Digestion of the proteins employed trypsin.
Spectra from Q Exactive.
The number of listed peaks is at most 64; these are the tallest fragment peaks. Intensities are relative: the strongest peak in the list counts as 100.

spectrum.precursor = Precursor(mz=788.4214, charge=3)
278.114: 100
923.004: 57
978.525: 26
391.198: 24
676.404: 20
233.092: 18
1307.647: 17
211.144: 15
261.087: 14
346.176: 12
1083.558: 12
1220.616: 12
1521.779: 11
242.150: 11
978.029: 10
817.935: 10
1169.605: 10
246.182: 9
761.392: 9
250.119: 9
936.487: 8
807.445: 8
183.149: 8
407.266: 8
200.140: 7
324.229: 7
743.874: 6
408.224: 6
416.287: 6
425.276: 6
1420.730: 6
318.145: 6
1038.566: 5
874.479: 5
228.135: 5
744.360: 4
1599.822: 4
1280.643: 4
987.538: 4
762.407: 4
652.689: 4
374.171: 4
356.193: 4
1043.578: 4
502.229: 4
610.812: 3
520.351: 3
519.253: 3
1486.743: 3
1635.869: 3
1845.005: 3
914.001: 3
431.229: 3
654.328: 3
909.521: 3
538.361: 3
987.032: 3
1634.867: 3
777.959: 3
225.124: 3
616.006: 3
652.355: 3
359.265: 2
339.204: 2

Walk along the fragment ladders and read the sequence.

For the precursor at m/z 788.4214 in charge state 3+, the neutral mass is 2362.242 Da.

y-ion series, C-terminus onward, starting at 19.018 (water plus a proton):
y2 246.182: +227.164 = possibly K + V (order not shown)
y3 359.265: +113.083 = L/I
y4 416.287: +57.022 = G
y6 676.404: +260.117 = possibly L/I + M(+15.99), or P + Y (order not shown)
y7 807.445: +131.041 = M
y8 936.487: +129.042 = E
y9 1083.558: +147.071 = F
y10 1220.616: +137.058 = H
y11 1307.647: +87.031 = S
y12 1420.730: +113.083 = L/I
y13 1521.779: +101.049 = T
y14 1634.867: +113.088 = L/I
y16 1845.005: +210.138 = possibly L/I + P (order not shown)
MH+ exceeds the last y ion by 518.24, corresponding to an unassigned stretch

b-ion ladder, read starting at the N-terminus, from a single proton (1.007):
b2 278.114: +277.107 = possibly N + Y (order not shown)
b3 391.198: +113.084 = L/I
b4 519.253: +128.055 = Q

From these steps alone: [277.107]LQ[210.138]LTLSHFEM[260.117]GL[227.164]. L = Leu or Ile.

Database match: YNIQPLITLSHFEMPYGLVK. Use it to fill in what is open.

277.107 = YN (calculated 277.106)
210.138 = PL (calculated 210.137)
260.117 = PY (calculated 260.116)
227.164 = VK (calculated 227.163)
The whole peptide comes to 2362.240 Da, against 2362.242 measured.

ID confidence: 99%
Fragment assignments: 278.11: b2 | 923.00: y16 2+ | 978.53: y17-NH3 2+ | 391.20: b3 | 676.40: y6 | 1307.65: y11 | 211.14: internal PL | 261.09: b2-NH3 | 1083.56: y9 | 1220.62: y10 | 1521.78: y13 | 242.15: internal IQ | 978.03: y17-H2O 2+ | 817.94: y14 2+ | 246.18: y2 | 761.39: y13 2+ | 250.12: a2 | 936.49: y8 | 807.45: y7 | 183.15: internal PL-CO | 200.14: internal NI-CO | 324.23: internal PLI | 416.29: y4 | 425.28: internal PLIT | 1420.73: y12 | 318.15: internal PYG | 874.48: y15 2+ | 228.14: internal NI | 987.54: y17 2+ iso1 | 374.17: b3-NH3 | 356.19: internal NIQ | 1043.58: y18 2+ | 502.23: b4-NH3 | 610.81: y10 2+ | 519.25: b4 | 1635.87: y14 iso1 | 1845.01: y16 | 914.00: y16-H2O 2+ | 431.23: internal PYGL | 654.33: y11 2+ | 538.36: internal PLITL | 987.03: y17 2+ | 1634.87: y14 | 359.27: y3 | 339.20: internal IQP